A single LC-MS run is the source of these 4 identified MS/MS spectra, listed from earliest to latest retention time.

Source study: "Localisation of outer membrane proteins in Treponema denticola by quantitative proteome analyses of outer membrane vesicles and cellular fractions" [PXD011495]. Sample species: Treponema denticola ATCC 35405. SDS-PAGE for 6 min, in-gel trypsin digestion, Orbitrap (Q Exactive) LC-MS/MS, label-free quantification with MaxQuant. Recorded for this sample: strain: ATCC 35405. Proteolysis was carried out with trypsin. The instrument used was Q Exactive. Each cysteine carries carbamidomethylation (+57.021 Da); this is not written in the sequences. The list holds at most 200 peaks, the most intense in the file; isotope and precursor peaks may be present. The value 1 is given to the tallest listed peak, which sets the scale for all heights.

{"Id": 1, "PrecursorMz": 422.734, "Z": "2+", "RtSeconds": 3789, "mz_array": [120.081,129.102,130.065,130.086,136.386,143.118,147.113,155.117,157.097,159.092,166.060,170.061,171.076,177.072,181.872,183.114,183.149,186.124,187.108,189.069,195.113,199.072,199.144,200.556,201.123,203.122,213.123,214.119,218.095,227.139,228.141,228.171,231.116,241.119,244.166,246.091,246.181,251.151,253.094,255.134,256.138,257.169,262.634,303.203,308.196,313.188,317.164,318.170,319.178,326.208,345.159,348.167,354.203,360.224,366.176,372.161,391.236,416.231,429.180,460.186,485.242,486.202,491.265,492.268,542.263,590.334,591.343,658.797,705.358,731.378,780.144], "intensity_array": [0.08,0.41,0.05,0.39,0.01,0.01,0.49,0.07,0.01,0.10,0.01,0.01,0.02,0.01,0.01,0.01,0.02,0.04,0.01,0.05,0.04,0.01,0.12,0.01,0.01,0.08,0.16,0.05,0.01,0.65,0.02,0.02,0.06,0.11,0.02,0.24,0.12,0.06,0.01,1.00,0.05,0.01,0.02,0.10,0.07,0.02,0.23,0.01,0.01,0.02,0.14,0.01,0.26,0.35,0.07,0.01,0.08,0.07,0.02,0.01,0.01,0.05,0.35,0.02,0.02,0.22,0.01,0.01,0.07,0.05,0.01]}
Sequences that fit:
1. [+26.0157]-LDVMGGVK, probability 90%
Fragment matches: 147.113 is y1; 246.181 is y2; 303.203 is y3; 360.224 is y4; 491.265 is y5; 590.334 is y6; 705.358 is y7; 255.134 is b2; 354.203 is b3; 485.242 is b4; 542.263 is b5; 129.102 is y1-H2O; 130.086 is y1-NH3; 228.171 is y2-H2O; 227.139 is a2; 326.208 is a3; 157.097 is internal-GV; 189.069 is internal-MG; 203.122 is internal-VM-CO; 214.119 is internal-GGV; 231.116 is internal-VM; 246.091 is internal-MGG; 345.159 is internal-VMGG; 228.141 is a2 isotope; 256.138 is b2 isotope; 492.268 is y5 isotope; 591.343 is y6 isotope

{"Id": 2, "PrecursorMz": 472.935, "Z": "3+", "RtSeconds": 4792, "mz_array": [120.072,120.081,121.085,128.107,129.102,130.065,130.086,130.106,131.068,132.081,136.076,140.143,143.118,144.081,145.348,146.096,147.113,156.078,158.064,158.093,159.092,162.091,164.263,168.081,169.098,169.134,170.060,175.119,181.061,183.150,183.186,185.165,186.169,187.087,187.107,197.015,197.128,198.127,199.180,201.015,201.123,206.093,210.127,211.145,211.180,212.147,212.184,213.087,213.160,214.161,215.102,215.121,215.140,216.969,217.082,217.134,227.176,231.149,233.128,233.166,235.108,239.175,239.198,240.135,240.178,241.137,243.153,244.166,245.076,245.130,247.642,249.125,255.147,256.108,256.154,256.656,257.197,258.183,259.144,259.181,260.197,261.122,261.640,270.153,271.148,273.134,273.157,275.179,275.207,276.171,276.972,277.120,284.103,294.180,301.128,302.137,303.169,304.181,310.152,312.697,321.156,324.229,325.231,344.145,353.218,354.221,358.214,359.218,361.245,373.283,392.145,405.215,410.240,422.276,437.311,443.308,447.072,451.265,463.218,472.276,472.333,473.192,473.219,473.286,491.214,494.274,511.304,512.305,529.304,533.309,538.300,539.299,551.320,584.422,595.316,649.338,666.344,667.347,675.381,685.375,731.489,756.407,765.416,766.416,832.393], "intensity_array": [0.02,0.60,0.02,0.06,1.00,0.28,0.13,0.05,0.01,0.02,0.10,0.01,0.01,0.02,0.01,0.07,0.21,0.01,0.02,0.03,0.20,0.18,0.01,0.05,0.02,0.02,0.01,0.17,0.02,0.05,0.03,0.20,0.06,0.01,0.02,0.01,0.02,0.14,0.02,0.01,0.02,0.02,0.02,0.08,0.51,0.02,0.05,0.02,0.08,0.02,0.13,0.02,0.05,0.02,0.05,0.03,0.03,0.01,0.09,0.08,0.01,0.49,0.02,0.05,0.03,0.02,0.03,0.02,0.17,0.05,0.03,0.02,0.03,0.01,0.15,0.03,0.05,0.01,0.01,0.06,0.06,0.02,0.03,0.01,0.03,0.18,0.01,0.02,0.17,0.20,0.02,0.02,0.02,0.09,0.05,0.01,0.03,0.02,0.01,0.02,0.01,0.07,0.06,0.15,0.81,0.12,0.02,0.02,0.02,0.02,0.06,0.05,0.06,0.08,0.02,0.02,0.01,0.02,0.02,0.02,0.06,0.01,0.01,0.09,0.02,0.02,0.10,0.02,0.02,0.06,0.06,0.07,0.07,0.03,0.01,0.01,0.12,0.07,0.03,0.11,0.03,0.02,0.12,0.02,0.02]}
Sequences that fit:
1. [+26.0157]-IVNWLVDEFKK, probability 85%
Fragment matches: 147.113 is y1; 275.207 is y2; 422.276 is y3; 551.320 is y4; 666.344 is y5; 765.416 is y6; 239.175 is b2; 353.218 is b3; 539.299 is b4; 129.102 is y1-H2O; 130.086 is y1-NH3; 257.197 is y2-H2O; 258.183 is y2-NH3; 533.309 is y4-H2O; 211.180 is a2; 511.304 is a4; 344.145 is internal-VDE; 392.145 is internal-DEF; 405.215 is internal-EFK; 491.214 is internal-VDEF; 120.081 is imm(F); 159.092 is imm(W); 121.085 is imm(F) isotope; 130.106 is y1-H2O isotope; 212.184 is a2 isotope; 240.178 is b2 isotope; 354.221 is b3 isotope; 512.305 is a4 isotope; 667.347 is y5 isotope; 766.416 is y6 isotope

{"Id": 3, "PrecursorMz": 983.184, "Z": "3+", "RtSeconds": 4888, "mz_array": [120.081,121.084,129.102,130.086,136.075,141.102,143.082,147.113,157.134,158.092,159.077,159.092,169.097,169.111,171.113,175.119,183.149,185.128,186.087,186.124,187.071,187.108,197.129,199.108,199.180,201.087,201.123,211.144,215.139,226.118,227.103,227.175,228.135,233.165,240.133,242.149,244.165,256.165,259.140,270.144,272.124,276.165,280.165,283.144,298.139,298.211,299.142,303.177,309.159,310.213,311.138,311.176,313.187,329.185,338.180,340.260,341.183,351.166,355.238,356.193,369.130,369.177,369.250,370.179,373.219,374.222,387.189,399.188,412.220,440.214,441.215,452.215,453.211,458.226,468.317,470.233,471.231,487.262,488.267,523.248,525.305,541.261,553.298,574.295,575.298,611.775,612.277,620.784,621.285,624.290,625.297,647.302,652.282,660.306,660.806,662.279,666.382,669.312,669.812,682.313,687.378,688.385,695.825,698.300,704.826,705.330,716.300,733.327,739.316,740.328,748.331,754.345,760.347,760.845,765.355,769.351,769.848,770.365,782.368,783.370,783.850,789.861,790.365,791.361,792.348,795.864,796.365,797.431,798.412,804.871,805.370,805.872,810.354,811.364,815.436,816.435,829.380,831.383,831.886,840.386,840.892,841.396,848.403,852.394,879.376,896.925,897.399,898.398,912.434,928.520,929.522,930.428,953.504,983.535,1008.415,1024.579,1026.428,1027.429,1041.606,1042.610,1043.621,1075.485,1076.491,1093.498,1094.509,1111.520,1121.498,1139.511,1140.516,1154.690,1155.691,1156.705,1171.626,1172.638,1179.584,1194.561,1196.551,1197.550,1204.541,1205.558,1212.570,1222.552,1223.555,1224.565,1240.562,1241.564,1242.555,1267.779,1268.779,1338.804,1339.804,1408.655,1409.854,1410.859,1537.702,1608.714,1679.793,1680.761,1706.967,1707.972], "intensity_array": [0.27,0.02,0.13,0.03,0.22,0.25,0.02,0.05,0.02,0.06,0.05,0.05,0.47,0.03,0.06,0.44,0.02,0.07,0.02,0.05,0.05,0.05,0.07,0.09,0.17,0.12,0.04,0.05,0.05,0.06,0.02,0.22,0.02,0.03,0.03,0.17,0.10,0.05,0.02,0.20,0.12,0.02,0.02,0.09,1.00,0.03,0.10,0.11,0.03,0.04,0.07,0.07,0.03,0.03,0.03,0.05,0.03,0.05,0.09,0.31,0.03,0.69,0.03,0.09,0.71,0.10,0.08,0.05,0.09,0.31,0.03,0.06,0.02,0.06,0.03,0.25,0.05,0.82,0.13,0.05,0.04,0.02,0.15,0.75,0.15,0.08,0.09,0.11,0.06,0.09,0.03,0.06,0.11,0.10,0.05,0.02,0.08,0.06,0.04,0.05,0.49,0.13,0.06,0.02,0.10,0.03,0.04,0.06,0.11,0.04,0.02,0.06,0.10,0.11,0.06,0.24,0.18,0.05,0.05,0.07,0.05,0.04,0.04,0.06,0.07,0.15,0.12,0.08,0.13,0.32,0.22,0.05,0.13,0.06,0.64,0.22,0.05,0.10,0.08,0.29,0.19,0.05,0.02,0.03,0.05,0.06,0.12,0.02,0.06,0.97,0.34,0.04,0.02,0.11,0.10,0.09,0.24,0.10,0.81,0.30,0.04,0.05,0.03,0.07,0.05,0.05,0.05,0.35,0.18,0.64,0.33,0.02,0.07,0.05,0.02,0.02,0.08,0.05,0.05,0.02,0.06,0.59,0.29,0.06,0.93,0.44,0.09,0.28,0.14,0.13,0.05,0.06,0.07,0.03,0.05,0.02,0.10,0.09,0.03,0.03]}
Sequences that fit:
1. FYFGHSASELTPAEAAILIIQLSNPTR picked at isotope +1, probability 99%
Fragment matches: 175.119 is y1; 276.165 is y2; 373.219 is y3; 487.262 is y4; 574.295 is y5; 687.378 is y6; 815.436 is y7; 928.520 is y8; 1041.606 is y9; 1154.690 is y10; 1267.779 is y11; 1338.804 is y12; 1409.854 is y13; 1706.967 is y16; 311.138 is b2; 652.282 is b5; 739.316 is b6; 810.354 is b7; 897.399 is b8; 1026.428 is b9; 1139.511 is b10; 1240.562 is b11; 620.784 is b11^2+; 669.312 is b12^2+; 1408.655 is b13; 704.826 is b13^2+; 1537.702 is b14; 769.351 is b14^2+; 1608.714 is b15; 804.871 is b15^2+; 840.386 is b16^2+; 896.925 is b17^2+; 158.092 is y1-NH3; 259.140 is y2-NH3; 356.193 is y3-NH3; 470.233 is y4-NH3; 797.431 is y7-H2O; 798.412 is y7-NH3; 1024.579 is y9-NH3; 792.348 is b7-H2O; 879.376 is b8-H2O; 1008.415 is b9-H2O; 1121.498 is b10-H2O; 1222.552 is b11-H2O; 611.775 is b11-H2O^2+; 660.306 is b12-H2O^2+; 695.825 is b13-H2O^2+; 760.347 is b14-H2O^2+; 795.864 is b15-H2O^2+; 831.383 is b16-H2O^2+; 283.144 is a2; 624.290 is a5; 1111.520 is a10; 1212.570 is a11; 141.102 is internal-PA-CO; 143.082 is internal-AA; 157.134 is internal-AI-CO; 159.077 is internal-SA; 169.097 is internal-PA; 171.113 is internal-TP-CO; 185.128 is internal-AI; 197.129 is internal-LT-H2O; 199.108 is internal-TP; 199.180 is internal-IL-CO; 201.087 is internal-AE; 201.123 is internal-LS; 215.139 is internal-LT; 227.175 is internal-IL; 242.149 is internal-IQ; 256.165 is internal-AAI; 270.144 is internal-TPA; 272.124 is internal-AEA; 298.139 is internal-PAE; 298.211 is internal-AIL; 340.260 is internal-ILI; 369.177 is internal-PAEA; 369.250 is internal-AAIL; 399.188 is internal-TPAE; 412.220 is internal-LSNP; 440.214 is internal-PAEAA; 468.317 is internal-LIIQ; 553.298 is internal-PAEAAI; 120.081 is imm(F); 136.075 is imm(Y); 121.084 is imm(F) isotope; 299.142 is internal-PAE isotope; 370.179 is internal-PAEA isotope; 374.222 is y3 isotope; 441.215 is internal-PAEAA isotope; 488.267 is y4 isotope; 575.298 is y5 isotope; 612.277 is b11-H2O^2+ isotope; 621.285 is b11^2+ isotope; 625.297 is a5 isotope; 660.806 is b12-H2O^2+ isotope; 669.812 is b12^2+ isotope; 688.385 is y6 isotope; 705.330 is b13^2+ isotope; 760.845 is b14-H2O^2+ isotope; 769.848 is b14^2+ isotope; 796.365 is b15-H2O^2+ isotope; 805.370 is b15^2+ isotope; 805.872 is b15^2+ 2nd isotope; 811.364 is b7 isotope; 816.435 is y7 isotope; 831.886 is b16-H2O^2+ isotope; 840.892 is b16^2+ isotope; 841.396 is b16^2+ 2nd isotope; 898.398 is b8 isotope; 929.522 is y8 isotope; 1027.429 is b9 isotope; 1042.610 is y9 isotope; 1043.621 is y9 2nd isotope; 1140.516 is b10 isotope; 1155.691 is y10 isotope; 1156.705 is y10 2nd isotope; 1223.555 is b11-H2O isotope; 1224.565 is b11-H2O 2nd isotope; 1241.564 is b11 isotope; 1268.779 is y11 isotope; 1339.804 is y12 isotope; 1410.859 is y13 isotope; 1707.972 is y16 isotope

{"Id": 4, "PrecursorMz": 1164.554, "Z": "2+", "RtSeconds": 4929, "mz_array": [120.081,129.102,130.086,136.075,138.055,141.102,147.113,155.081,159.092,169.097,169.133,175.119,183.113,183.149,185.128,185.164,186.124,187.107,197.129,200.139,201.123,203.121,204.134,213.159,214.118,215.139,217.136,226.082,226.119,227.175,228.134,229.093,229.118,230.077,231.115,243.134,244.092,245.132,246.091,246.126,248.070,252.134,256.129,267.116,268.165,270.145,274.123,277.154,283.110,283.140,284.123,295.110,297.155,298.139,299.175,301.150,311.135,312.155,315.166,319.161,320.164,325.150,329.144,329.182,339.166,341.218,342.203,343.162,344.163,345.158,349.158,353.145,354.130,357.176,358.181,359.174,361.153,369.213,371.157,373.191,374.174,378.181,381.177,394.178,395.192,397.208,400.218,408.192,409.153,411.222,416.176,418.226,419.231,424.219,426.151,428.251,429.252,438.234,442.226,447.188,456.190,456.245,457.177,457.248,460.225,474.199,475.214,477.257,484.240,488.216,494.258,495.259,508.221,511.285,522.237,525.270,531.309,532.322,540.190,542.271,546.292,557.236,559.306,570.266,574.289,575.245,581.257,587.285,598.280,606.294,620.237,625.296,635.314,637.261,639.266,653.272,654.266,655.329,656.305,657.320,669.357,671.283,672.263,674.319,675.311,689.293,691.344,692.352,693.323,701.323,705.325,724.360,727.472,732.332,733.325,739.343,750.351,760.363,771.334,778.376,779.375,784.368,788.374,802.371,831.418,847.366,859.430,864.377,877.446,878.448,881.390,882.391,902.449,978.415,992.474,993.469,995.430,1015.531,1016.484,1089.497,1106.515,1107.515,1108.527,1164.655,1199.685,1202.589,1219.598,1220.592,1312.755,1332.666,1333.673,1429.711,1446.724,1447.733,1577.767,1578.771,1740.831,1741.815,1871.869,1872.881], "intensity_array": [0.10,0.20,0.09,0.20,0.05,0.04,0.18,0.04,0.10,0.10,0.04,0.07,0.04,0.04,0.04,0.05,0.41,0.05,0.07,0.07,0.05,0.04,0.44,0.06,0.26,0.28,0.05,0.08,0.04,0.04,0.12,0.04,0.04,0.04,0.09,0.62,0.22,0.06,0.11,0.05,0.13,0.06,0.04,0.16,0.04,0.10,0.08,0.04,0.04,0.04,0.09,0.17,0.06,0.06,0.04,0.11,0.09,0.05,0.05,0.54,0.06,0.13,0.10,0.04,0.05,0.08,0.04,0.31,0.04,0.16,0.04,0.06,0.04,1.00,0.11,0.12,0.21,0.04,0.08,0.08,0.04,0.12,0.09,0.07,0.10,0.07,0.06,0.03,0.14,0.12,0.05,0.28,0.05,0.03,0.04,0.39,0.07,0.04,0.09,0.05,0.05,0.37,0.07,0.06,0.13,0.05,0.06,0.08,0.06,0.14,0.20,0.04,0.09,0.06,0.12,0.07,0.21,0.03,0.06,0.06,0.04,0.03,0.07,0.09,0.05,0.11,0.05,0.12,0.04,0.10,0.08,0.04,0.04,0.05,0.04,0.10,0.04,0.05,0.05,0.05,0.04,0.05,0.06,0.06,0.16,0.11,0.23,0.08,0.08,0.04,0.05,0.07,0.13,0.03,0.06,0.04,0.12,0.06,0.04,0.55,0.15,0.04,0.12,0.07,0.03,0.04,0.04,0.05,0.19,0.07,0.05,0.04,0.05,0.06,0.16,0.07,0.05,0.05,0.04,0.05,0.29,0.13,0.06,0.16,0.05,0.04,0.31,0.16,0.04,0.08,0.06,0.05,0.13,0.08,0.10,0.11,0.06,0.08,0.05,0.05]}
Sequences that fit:
1. LENVMYMNIINDVSCLVDGK picked at isotope +1, probability 98%
Fragment matches: 147.113 is y1; 204.134 is y2; 319.161 is y3; 418.226 is y4; 531.309 is y5; 691.344 is y6; 778.376 is y7; 877.446 is y8; 992.474 is y9; 1106.515 is y10; 1219.598 is y11; 1446.724 is y13; 1577.767 is y14; 1740.831 is y15; 1871.869 is y16; 243.134 is b2; 357.176 is b3; 456.245 is b4; 587.285 is b5; 750.351 is b6; 881.390 is b7; 995.430 is b8; 129.102 is y1-H2O; 130.086 is y1-NH3; 186.124 is y2-H2O; 187.107 is y2-NH3; 301.150 is y3-H2O; 400.218 is y4-H2O; 674.319 is y6-NH3; 760.363 is y7-H2O; 859.430 is y8-H2O; 1089.497 is y10-NH3; 1429.711 is y13-NH3; 339.166 is b3-H2O; 438.234 is b4-H2O; 732.332 is b6-H2O; 733.325 is b6-NH3; 215.139 is a2; 329.182 is a3; 428.251 is a4; 185.164 is internal-LV-CO; 200.139 is internal-NI-CO; 203.121 is internal-VM-CO; 213.159 is internal-LV; 214.118 is internal-NV; 226.082 is internal-EN-H2O; 227.175 is internal-II; 228.134 is internal-NI; 230.077 is internal-ND; 231.115 is internal-VM; 244.092 is internal-EN; 246.091 is internal-MN; 246.126 is internal-CL-CO; 248.070 is internal-SC; 267.116 is internal-MY-CO; 274.123 is internal-CL; 295.110 is internal-MY; 325.150 is internal-ENV-H2O; 329.144 is internal-NDV; 341.218 is internal-NII; 343.162 is internal-ENV; 345.158 is internal-NVM; 359.174 is internal-MNI; 361.153 is internal-SCL; 373.191 is internal-CLV; 394.178 is internal-VMY; 409.153 is internal-YMN; 416.176 is internal-NDVS; 426.151 is internal-MYM; 442.226 is internal-INDV; 460.225 is internal-VSCL; 474.199 is internal-ENVM; 488.216 is internal-CLVD; 508.221 is internal-NVMY; 522.237 is internal-YMNI; 136.075 is imm(Y); 320.164 is y3 isotope; 344.163 is internal-ENV isotope; 358.181 is b3 isotope; 419.231 is y4 isotope; 429.252 is a4 isotope; 457.248 is b4 isotope; 692.352 is y6 isotope; 779.375 is y7 isotope; 878.448 is y8 isotope; 882.391 is b7 isotope; 1107.515 is y10 isotope; 1108.527 is y10 2nd isotope; 1220.592 is y11 isotope; 1447.733 is y13 isotope; 1578.771 is y14 isotope; 1872.881 is y16 isotope